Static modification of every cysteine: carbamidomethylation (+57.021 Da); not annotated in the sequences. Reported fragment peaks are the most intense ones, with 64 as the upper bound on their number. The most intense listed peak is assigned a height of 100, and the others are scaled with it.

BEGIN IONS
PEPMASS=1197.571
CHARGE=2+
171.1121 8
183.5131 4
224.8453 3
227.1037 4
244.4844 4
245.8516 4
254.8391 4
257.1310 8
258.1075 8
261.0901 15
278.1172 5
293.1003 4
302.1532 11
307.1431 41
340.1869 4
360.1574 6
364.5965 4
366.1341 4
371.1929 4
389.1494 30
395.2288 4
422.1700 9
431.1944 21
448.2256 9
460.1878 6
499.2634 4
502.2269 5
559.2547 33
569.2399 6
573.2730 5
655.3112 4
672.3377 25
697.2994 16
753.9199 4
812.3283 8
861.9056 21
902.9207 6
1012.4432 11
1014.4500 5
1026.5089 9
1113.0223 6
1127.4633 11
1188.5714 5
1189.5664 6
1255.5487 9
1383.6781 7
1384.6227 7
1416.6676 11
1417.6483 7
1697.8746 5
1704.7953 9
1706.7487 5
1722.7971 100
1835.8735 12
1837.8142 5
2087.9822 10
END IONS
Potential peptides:
* AVMEQIPEIQKDSLDQFDCK 0.99
Chemical formula: C102H164N26O36S2
Calculated mass: 2393.1243 Da
Share of listed intensity explained: 74%
Protein's organism: Homo sapiens
Precursor neutral mass: 2393.127 Da
Order taken from the database: A1-V2, P7-Q10, S13-L14, C19-K20
Identified fragments:
y14 1722.7971
y2 307.1431
b5 559.2547
internal MEQ 389.1494
b6 672.3377
y14++ 861.9056
b4 431.1944
y5 697.2994
internal ME 261.0901
y15 1835.8735
y9 1127.4633
b3 302.1532
y8 1012.4432
b18 2087.9822
y3 422.1700
y14-H2O 1704.7953
y10 1255.5487
y6 812.3283
b2 171.1121
internal EQ 258.1075
y4 569.2399
internal VME 360.1574
internal MEQI 502.2269
precursor-H2O++ 1188.5714
b6-NH3 655.3112
internal EQI 371.1929
internal IPE 340.1869
internal PE 227.1037

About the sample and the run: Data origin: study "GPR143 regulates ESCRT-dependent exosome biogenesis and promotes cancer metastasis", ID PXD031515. The sample derives from Homo sapiens. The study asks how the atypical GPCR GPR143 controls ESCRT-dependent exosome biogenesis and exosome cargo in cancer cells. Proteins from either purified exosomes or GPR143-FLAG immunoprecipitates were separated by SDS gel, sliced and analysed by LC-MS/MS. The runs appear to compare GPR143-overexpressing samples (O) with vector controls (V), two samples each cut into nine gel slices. The instrument used was Q Exactive.